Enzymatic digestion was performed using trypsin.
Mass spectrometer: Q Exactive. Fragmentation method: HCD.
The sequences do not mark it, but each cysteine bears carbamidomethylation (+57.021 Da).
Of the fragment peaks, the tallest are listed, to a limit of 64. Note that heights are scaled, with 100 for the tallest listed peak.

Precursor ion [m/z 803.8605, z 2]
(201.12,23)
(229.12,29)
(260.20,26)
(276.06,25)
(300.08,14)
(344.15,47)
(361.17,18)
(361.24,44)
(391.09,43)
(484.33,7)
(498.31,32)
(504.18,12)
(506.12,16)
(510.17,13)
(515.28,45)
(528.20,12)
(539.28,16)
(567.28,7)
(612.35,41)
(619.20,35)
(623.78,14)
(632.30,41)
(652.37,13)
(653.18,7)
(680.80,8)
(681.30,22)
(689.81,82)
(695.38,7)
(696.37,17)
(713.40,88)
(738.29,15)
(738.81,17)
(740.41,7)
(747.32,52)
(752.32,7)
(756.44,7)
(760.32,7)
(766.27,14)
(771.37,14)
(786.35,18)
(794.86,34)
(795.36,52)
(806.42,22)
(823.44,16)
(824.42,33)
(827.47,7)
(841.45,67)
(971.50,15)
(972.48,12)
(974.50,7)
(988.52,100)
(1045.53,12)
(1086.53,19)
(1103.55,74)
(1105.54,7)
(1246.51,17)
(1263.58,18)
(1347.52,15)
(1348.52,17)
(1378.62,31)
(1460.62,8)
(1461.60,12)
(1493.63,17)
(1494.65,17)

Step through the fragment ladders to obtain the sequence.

The precursor m/z of 803.8605 at charge 2+ translates to a neutral mass of 1605.706 Da.

y-ion ladder, read starting at the C-terminus, from H2O plus a proton (19.018):
y2 260.20: +241.18 = possibly K + L/I
y3 361.24: +101.04 = T
y4 498.31: +137.07 = H
y5 612.35: +114.04 = N
y6 713.40: +101.05 = T
y7 841.45: +128.05 = Q
y8 988.52: +147.07 = F
y9 1103.55: +115.03 = D
y10 1263.58: +160.03 = C(+57.02)
y11 1378.62: +115.04 = D
y12 1493.63: +115.01 = D
MH+ exceeds the last y ion by 113.08, corresponding to L/I

b fragments, read from the N-terminus, starting with one proton (1.007):
b2 229.12: +228.11 = possibly D + L/I, or E + V, or M + P
b3 344.15: +115.03 = D
b4 504.18: +160.03 = C(+57.02)
b5 619.20: +115.02 = D
b6 766.27: +147.07 = F
b 1347.52: +581.25 = an unassigned stretch
b 1460.62: +113.10 = L/I
Whole peptide (MH+, less water) minus the last b ion: 128.08 = K

Match: LDDCDFQTNHTLK, calculated mass 1605.709 Da. Caveat: nothing in these steps tells L from I.

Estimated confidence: almost certain
Fragment assignments:
y2: 260.20
y3: 361.24
y4: 498.31
y5: 612.35
y6: 713.40
y7: 841.45
y8: 988.52
y9: 1103.55
y10: 1263.58
y10 2+: 632.30
y11: 1378.62
y11 2+: 689.81
y12: 1493.63
y12 2+: 747.32
b2: 229.12
b3: 344.15
b4: 504.18
b5: 619.20
b6: 766.27
b11: 1347.52
b12: 1460.62
y6-NH3: 696.37
y7-H2O: 823.44
y7-NH3: 824.42
y8-NH3: 971.50
y9-NH3: 1086.53
y10-NH3 2+: 623.78
y11-H2O 2+: 680.80
y11-NH3 2+: 681.30
y12-NH3 2+: 738.81
a2: 201.12
precursor-H2O 2+: 794.86
int(DC): 276.06
int(DDC): 391.09
int(DDCD): 506.12
precursor-H2O 2+ 13C: 795.36
b11 13C: 1348.52